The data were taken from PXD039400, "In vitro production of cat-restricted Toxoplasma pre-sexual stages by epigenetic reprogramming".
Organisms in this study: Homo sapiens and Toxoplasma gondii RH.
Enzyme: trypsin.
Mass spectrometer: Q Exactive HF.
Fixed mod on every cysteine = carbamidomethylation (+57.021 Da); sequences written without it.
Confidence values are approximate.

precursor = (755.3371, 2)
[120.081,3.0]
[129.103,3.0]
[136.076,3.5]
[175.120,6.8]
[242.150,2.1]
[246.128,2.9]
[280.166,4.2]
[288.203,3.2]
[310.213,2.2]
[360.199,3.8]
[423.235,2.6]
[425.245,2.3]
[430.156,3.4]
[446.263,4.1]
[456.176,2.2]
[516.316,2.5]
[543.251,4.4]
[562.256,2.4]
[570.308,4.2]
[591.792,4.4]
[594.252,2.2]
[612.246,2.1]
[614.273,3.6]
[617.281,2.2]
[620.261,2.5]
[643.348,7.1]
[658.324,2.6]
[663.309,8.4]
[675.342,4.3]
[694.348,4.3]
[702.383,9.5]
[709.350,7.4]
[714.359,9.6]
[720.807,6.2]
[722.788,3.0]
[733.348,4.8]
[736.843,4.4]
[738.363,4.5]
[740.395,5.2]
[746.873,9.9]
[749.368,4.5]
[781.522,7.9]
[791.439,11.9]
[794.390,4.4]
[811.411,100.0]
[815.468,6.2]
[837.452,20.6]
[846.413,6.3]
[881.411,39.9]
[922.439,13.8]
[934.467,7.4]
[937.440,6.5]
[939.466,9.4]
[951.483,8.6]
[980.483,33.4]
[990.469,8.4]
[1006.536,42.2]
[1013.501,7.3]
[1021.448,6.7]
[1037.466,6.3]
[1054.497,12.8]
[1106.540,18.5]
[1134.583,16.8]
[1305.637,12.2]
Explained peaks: 175.120 [y1 +R], 423.235 [y3 +FT], 570.308 [y4 +F], 714.359 [y6 +GS], 811.411 [y7 +P], 939.466 [y8 +Q], 1054.497 [y9 +D], 456.176 [b5], 794.390 [y7-NH3], 922.439 [y8-NH3], 1037.466 [y9-NH3], 562.256 [y10-H2O^2+], 120.081 [immonium F]
Best candidate: [Gln->pyro-Glu]-QAEGSDQPGSFFTR, very strong, 99%
Modifications: cyclisation to pyroglutamate on the N-terminus | Calculated monoisotopic mass: 1508.6532 Da | Mass error: +4.3 ppm | Matched intensity: 30% | Backbone bonds with an ion: 7 of 13 | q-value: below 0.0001 | Source protein: TBC domain containing protein (BN1205_067610, B9PMQ2) | Species: Toxoplasma gondii